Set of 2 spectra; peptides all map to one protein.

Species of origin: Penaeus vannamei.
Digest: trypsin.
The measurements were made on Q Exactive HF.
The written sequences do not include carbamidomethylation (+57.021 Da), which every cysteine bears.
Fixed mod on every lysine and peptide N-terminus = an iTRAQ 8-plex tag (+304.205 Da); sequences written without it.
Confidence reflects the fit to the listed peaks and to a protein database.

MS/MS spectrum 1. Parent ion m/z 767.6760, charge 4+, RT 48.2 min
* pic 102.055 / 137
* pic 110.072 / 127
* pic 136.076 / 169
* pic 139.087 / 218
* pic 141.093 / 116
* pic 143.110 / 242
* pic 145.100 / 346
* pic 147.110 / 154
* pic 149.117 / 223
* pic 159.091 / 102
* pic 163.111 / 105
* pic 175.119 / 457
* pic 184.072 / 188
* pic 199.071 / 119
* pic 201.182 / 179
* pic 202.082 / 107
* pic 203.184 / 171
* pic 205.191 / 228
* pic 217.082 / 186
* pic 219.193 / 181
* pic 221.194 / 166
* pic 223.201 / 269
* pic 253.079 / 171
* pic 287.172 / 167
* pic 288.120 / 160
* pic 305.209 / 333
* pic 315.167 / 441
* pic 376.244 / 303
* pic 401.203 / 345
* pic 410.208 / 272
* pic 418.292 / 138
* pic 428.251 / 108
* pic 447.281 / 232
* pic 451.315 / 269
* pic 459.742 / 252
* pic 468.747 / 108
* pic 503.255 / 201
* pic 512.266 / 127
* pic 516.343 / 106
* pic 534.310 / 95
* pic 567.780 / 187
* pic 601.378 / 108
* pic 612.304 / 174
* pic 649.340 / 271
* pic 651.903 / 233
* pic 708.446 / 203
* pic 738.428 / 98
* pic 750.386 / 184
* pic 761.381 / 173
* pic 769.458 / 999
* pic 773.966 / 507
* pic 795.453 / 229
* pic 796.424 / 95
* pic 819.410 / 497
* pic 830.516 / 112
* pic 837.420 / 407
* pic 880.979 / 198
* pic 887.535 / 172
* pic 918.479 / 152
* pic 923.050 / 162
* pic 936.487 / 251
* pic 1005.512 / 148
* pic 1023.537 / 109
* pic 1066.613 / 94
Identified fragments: 175.119 is y1 +R; 769.458 is y7; 601.378 is y8++ +K; 651.903 is y9++ +T; 708.446 is y10++ +I; 773.966 is y11++ +M; 830.516 is y12++ +I; 887.535 is y13++ +N; 923.050 is y14++ +A; 1066.613 is y17++ +SEA; 376.244 is b1 +A; 447.281 is b2 +A; 534.310 is b3 +S; 649.340 is b4 +D; 750.386 is b5 +T; 837.420 is b6 +S; 936.487 is b7 +V; 1023.537 is b8 +S; 819.410 is b6-H2O; 918.479 is b7-H2O; 1005.512 is b8-H2O; 199.071 is internal DT-H2O; 217.082 is internal DT; 288.120 is internal SEA; 102.055 is immonium E; 305.209 is intact tag
ID: AASDTSVSEAANIMITKPGIVIDR
Conf.: almost certain, 99%

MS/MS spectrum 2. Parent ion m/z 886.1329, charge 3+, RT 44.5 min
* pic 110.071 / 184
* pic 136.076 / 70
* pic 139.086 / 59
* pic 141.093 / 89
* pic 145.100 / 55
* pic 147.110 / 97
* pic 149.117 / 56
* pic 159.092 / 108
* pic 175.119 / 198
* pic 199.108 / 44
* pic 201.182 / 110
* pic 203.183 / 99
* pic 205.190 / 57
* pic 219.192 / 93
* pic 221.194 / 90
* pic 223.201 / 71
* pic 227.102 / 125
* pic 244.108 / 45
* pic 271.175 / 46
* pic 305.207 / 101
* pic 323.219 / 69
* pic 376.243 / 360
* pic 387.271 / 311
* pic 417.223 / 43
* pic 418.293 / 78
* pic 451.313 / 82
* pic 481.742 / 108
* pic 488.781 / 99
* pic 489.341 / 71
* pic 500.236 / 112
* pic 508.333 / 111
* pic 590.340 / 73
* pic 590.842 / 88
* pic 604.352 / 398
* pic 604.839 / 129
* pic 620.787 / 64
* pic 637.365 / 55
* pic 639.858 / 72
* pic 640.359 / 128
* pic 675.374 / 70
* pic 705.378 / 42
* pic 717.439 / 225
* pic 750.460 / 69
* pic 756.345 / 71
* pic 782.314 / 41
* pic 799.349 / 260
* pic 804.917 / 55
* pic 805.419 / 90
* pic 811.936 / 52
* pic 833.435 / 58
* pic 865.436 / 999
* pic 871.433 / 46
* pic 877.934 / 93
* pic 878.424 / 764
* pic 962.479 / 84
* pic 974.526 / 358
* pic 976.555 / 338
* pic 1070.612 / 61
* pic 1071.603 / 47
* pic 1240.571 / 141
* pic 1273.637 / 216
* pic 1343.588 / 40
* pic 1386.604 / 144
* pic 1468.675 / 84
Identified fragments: 451.313 is y1 +K; 508.333 is y2 +G; 750.460 is y4 +IE; 976.555 is y6 +PE; 488.781 is y6++; 376.243 is b1 +A; 705.378 is b4 +SQN; 833.435 is b5 +Q; 962.479 is b6 +E; 1240.571 is b8 +YD; 1468.675 is b10 +VE; 136.076 is immonium Y
ID: ASQNQEYDVEIVPEIEGK
Conf.: almost certain, 99%

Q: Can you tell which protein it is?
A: Uncharacterized protein (C7M84_002119, A0A3R7MDS9).